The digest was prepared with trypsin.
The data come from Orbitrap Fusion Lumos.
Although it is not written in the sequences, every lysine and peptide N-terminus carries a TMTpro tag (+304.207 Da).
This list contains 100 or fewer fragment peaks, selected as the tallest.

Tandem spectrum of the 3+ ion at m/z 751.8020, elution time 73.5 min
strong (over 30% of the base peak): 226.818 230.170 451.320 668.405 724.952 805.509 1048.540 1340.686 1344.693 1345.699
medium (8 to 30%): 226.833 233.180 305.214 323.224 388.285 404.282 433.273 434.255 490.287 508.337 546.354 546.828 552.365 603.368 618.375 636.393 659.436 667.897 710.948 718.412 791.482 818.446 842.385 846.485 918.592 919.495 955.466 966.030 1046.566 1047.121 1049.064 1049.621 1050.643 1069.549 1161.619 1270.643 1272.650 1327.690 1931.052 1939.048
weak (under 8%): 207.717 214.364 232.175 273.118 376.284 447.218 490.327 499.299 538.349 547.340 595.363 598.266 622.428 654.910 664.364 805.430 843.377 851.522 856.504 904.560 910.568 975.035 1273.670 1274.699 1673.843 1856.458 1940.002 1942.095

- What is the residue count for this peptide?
  The peptide has 13 residues.

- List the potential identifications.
  Q(deam)LALDGKLPGVTK (fairly confident, 95%)

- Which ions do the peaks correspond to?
  y5	805.509
b7^2	668.405
y1	451.320
b8^2	724.952
cleaved tag	305.214
b5	846.485
y2	552.365
y6	918.592
b3	618.375
b1	434.255
b2	547.340
b11^2	851.522
y12^2	910.568

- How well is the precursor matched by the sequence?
  The calculated m/z equals 751.8048; accordingly, the error equals -3.7 ppm.

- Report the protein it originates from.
  Small ribosomal subunit protein uS14 (rpsN, A0A1Z3N631), residues 86 to 98.